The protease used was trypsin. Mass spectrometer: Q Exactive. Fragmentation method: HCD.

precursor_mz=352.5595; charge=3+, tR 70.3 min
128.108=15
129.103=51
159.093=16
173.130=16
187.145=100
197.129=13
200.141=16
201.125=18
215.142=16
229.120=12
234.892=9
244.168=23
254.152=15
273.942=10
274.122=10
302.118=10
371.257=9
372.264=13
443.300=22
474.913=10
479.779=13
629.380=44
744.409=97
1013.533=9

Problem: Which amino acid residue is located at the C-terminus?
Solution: It is lysine (K).

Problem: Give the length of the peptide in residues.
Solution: It contains 10 residues.

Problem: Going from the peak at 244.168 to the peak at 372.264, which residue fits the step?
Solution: A difference of 128.096 is observed; it matches lysine (K), residue mass 128.095.

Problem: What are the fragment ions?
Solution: 129.103 y1-H2O, 200.141 b2, 215.142 b4^2+, 244.168 y2, 372.264 y3, 443.300 y4

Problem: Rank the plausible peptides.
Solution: KATKSPAKPK - secure

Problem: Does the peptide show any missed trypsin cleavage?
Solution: The number of missed sites is 2: after K1 and K4.

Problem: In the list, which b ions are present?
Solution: b2 and b4.